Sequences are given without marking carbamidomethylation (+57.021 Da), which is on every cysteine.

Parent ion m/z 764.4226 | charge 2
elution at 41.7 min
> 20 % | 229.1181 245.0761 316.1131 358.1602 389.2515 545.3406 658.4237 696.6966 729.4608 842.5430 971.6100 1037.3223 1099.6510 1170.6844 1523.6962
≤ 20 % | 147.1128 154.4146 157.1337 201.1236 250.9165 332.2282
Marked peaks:
147.1128: y1
332.2282: y3
389.2515: y4
545.3406: y5
658.4237: y6
729.4608: y7
842.5430: y8
1099.6510: y10
1170.6844: y11
229.1181: b2
358.1602: b3
201.1236: a2
245.0761: int. DE
316.1131: int. DEA
What it could be:
1) LDEAEQLALK[Formyl]GGKK | about even
2) LDEAEQIALK[Formyl]GGKK | about even
Mass alone cannot separate the I and L versions.
Neutral mass: 1526.831 Da

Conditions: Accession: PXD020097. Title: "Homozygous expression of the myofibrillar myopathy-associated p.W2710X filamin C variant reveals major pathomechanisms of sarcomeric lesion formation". In terms of species, the sample is from Mus musculus. For digestion, trypsin was used. Acquisition was done on Q Exactive.